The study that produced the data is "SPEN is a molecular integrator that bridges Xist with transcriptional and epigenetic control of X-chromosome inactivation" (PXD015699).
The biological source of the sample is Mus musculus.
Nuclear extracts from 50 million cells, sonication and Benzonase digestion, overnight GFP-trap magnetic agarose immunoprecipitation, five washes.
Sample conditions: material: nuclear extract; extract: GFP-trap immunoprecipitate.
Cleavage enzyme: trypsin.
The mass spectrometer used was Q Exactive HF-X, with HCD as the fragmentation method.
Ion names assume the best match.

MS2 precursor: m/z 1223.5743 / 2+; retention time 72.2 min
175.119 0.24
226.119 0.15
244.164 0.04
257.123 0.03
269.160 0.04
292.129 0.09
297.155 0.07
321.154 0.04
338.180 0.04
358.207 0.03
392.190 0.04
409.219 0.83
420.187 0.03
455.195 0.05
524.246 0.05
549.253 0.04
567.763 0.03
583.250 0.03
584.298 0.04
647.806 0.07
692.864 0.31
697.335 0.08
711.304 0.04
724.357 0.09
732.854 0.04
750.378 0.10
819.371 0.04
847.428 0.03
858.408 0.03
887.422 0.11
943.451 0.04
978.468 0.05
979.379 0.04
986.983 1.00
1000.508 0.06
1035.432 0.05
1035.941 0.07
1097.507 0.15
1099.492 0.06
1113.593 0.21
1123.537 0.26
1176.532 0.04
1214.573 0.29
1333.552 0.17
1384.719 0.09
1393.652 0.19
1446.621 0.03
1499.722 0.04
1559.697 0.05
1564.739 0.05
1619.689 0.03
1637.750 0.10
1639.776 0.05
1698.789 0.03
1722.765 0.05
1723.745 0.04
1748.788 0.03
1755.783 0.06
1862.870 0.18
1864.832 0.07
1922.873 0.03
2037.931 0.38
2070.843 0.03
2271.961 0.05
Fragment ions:
175.12 → y1
338.18 → y2
409.22 → y3
524.25 → y4
724.36 → y6
887.42 → y7
1000.51 → y8
1113.59 → y9
1384.72 → y11
692.86 → y11++
1499.72 → y12
750.38 → y12++
858.41 → y14++
943.45 → y16++
986.98 → y17++
1123.54 → y20++
1333.55 → b13
1446.62 → b14
1559.70 → b15
1722.77 → b16
1922.87 → b18
2037.93 → b19
321.15 → y2-NH3
392.19 → y3-NH3
1698.79 → y14-NH3
978.47 → y17-NH3++
1214.57 → parent-H2O++
Sequence: AESADSLGSEDRDLLYSIDAYR
Est. probability: 99%
PTMs: none; Chemical formula: C103H160N28O41; Calculated mass: 2445.1296 Da; Bond coverage: 14 of 21; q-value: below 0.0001; Measured neutral mass: 2445.134 Da; Stretches of unproven order: A1-E2, S3-D5, L7-G8, S9-E10, R12-D13, S17-I18